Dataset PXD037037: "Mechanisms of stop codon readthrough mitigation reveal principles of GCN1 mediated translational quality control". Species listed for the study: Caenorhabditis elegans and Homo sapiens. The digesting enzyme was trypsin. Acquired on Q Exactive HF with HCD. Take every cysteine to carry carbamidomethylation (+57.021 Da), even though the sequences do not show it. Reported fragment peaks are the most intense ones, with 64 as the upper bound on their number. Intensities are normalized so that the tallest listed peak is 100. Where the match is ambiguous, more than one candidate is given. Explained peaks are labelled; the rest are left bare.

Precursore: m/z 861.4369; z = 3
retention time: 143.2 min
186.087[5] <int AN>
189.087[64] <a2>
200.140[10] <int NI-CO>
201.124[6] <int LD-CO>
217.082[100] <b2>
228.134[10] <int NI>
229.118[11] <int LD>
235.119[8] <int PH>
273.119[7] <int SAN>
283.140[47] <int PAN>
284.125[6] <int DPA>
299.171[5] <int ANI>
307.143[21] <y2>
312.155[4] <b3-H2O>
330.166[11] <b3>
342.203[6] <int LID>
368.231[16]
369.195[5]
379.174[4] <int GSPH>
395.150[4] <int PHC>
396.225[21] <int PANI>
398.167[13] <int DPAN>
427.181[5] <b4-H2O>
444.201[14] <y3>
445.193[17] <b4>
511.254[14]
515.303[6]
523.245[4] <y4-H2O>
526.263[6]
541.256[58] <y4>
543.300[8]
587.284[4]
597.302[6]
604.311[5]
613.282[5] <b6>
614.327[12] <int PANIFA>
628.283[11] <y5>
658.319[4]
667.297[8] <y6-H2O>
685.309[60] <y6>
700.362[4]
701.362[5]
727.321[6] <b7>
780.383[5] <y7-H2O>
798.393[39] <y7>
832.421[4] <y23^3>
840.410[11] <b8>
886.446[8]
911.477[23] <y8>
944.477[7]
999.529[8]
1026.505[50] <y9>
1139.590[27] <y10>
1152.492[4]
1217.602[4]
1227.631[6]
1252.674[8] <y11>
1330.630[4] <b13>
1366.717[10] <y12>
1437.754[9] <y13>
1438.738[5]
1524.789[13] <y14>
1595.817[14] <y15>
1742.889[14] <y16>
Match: SELDPANIFASANLIDIIGSPHCK (99%)
Modifications: only the fixed ones; Formula: C113H180N30O37S; Precursor mass error: +1.6 ppm; Share of listed intensity explained: 86%; Bond coverage: 21 of 23; Source protein: Alkyldihydroxyacetonephosphate synthase (ads-1, O45218); Order not fixed by the main ion series: P5-A6, C23-K24